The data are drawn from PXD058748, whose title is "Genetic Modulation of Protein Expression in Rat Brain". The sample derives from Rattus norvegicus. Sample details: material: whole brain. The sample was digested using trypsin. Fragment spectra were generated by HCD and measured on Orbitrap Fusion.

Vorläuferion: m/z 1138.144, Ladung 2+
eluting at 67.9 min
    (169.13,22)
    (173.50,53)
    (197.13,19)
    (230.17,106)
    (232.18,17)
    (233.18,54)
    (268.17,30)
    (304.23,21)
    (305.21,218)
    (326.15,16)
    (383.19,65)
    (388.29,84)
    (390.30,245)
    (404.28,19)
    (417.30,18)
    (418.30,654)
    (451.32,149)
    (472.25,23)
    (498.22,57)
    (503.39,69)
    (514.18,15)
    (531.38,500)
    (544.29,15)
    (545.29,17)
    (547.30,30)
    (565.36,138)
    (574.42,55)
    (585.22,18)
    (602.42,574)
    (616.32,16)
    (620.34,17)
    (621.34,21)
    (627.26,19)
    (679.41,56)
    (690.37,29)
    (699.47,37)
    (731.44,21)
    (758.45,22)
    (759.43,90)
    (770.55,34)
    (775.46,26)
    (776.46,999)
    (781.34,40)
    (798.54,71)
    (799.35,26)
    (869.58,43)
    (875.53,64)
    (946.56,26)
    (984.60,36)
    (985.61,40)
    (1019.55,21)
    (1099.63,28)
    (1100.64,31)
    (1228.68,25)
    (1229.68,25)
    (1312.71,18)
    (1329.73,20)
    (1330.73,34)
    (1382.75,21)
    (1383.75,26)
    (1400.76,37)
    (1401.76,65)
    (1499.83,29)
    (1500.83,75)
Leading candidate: [TMTpro]-LIAPVADDETAVPNNK[TMTpro]
Reliability: 99%
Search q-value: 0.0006
Organism: Rattus norvegicus
Observed mass: 2274.273 Da
Explained peaks: 451.32 y1; 565.36 y2; 679.41 y3; 776.46 y4; 875.53 y5; 946.56 y6; 418.30 b1; 531.38 b2; 602.42 b3; 699.47 b4; 798.54 b5; 869.58 b6; 984.60 b7; 1099.63 b8; 1228.68 b9; 1329.73 b10; 1400.76 b11; 1499.83 b12; 758.45 y4-18; 759.43 y4-17; 1382.75 b11-18; 390.30 a1; 503.39 a2; 574.42 a3; 770.55 a5; 169.13 int(PV-28); 197.13 int(PV); 268.17 int(APV); 326.15 int(PNN); 383.19 int(PVAD); 498.22 int(PVADD); 627.26 int(PVADDE); 305.21 whole tag; 985.61 b7+i; 1100.64 b8+i; 1229.68 b9+i; 1383.75 b11-18+i